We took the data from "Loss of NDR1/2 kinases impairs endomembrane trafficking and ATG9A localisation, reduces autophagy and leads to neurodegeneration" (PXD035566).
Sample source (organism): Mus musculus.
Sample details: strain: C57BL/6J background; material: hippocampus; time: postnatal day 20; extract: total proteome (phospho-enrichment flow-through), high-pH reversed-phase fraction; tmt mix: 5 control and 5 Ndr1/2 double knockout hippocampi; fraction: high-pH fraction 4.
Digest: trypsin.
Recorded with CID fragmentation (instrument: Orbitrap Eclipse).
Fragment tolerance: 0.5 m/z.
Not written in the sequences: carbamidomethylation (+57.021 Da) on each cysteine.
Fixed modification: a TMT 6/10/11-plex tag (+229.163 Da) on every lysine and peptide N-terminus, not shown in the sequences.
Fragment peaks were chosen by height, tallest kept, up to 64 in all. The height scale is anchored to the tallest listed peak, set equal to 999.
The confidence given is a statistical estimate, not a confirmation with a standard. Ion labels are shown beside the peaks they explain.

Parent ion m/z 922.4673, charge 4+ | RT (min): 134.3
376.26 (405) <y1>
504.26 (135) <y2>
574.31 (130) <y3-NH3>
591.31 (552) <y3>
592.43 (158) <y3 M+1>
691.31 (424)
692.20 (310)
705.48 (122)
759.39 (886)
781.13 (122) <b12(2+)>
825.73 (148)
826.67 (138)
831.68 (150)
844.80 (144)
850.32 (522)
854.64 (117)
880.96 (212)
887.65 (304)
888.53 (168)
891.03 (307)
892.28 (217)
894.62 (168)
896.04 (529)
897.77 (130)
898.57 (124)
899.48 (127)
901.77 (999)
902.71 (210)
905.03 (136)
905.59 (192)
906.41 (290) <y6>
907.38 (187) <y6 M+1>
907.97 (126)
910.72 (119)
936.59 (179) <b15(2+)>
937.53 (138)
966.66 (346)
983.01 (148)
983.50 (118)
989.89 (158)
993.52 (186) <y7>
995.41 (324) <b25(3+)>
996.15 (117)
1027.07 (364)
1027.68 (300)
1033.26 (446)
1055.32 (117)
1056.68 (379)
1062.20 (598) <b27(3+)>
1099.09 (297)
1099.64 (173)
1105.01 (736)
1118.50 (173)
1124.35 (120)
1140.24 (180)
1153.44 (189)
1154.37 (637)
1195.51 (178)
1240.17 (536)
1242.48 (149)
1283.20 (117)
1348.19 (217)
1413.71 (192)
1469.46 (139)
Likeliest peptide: HNGVDGLIPHQYIVVQDMDDAFSDSLSQK
ID confidence: 90%
PTMs: only the fixed ones
Molecular formula: C156[13C]8H254N40[15N]2O52S
Calculated monoisotopic mass: 3685.8452 Da
Mass error: -1.4 ppm
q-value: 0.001
Source protein: SLIT-ROBO Rho GTPase-activating protein 3 (Srgap3, Q812A2)
Organism: Mus musculus
Residues the ladder does not order: H1-Y12, I13-V15, Q16-F22, D24-S25